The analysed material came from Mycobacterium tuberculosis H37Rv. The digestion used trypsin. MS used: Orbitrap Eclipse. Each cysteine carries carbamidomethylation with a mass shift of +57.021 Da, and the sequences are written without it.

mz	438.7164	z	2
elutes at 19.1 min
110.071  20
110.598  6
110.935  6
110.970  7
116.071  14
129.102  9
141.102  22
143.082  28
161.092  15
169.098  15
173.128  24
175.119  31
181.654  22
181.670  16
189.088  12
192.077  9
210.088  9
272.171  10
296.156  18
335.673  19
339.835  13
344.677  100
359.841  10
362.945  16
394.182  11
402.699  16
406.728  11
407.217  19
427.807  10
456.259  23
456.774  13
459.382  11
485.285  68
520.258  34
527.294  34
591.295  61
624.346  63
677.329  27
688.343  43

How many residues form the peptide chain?
The peptide has 8 residues.

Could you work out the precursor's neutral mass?
875.418 Da, which is the difference m/z − 1.00728 multiplied by 2.

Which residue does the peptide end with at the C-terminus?
Arginine [R].

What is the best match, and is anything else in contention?
STPATM[+15.9949]PR
Confidence: 99%

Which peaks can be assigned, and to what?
{"a2": 161.092, "y1": 175.119, "b2": 189.088, "y2": 272.171, "y6-H2O²⁺": 335.673, "y6²⁺": 344.677, "y4-CH4SO": 456.259, "y4": 520.258, "y5-CH4SO": 527.294, "y5": 591.295, "y6-CH4SO": 624.346, "y6": 688.343}

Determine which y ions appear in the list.
y1, y2, y4, y5 and y6.

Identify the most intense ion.
For m/z 344.677, the assignment is y6²⁺: the last 6 residues (PATMPR), charge 2+.